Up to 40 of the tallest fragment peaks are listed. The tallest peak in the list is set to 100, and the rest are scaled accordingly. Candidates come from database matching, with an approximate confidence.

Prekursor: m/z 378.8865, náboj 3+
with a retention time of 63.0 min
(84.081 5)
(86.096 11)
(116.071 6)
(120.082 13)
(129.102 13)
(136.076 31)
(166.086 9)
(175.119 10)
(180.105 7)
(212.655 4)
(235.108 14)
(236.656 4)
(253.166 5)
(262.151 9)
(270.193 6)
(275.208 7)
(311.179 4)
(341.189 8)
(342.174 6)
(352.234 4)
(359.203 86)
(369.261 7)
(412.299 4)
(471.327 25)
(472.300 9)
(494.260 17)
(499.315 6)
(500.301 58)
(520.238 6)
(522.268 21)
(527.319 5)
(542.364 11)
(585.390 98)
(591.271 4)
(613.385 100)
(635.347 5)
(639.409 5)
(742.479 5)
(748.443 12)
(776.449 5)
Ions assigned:
175.119: y1
262.151: y2
359.203: y3
180.105: y3^2
522.268: y4
635.347: y5
270.193: b2
369.261: b3
500.301: b4
613.385: b5
776.449: b6
342.174: y3-17
253.166: b2-17
352.234: b3-17
585.390: a5
86.096: Imm-L/I
136.076: Imm-Y
Peptide matches:
#1 IRVMLYPSR (very high)
PTMs: none
Chemical formula: C51H87N15O12S
Bond coverage: 7 of 8
Neutral mass: 1133.638 Da
Order not fixed by the main ion series: I1-R2

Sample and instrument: The sample derives from Mus musculus. Conditions of this sample: strain: CBB6F1; material: mandible (dentary); genotype: wild type; treatment: post-mortem at 21 °C; time: 24 h post-mortem. Digested with trypsin. The data come from Q Exactive.